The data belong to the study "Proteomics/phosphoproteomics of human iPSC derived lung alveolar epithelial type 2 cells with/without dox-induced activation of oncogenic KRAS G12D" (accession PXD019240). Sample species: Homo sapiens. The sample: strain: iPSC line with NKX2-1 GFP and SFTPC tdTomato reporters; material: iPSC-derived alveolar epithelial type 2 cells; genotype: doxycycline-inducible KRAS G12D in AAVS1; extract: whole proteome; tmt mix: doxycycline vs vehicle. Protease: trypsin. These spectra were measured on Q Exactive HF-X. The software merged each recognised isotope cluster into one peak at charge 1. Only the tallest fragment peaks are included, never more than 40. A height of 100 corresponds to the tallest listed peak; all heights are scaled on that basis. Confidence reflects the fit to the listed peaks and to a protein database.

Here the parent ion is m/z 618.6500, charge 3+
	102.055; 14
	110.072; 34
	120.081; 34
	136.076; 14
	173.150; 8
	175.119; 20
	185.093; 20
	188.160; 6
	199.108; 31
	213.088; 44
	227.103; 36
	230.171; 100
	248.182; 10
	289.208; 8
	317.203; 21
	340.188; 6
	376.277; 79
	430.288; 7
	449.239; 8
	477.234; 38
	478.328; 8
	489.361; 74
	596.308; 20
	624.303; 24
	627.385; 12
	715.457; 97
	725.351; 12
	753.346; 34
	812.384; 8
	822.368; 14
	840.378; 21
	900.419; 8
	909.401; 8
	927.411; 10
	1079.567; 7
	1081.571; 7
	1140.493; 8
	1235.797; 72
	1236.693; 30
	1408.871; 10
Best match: (+229.16)-SC(+57.02)FESSPDPELK(+229.16) (confidence 0.99)
PTMs: a TMT 6/10/11-plex tag on the N-terminus, carbamidomethylation on C2 and a TMT 6/10/11-plex tag on K12
Formula: C75[13C]8H130N16[15N]2O27S
Monoisotopic mass: 1852.9283 Da
Mass error: -0.0 ppm
Intensity explained: 74%
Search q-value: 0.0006
From protein: Serine/arginine repetitive matrix protein 2 (SRRM2, Q9UQ35)
Protein positions: 871-882
Organism: Homo sapiens
Order not shown by the fragments: P7-D8, P9-E10
Fragment matches:
* 376.277 = y1
* 489.361 = y2
* 715.457 = y4
* 317.203 = b1
* 477.234 = b2
* 624.303 = b3
* 753.346 = b4
* 840.378 = b5
* 927.411 = b6
* 822.368 = b5-18
* 909.401 = b6-18
* 289.208 = a1
* 449.239 = a2
* 596.308 = a3
* 725.351 = a4
* 812.384 = a5
* 185.093 = int. SP
* 199.108 = int. PE-28
* 213.088 = int. PD
* 227.103 = int. PE
* 340.188 = int. PEL
* 102.055 = E immonium
* 120.081 = F immonium
* 230.171 = intact tag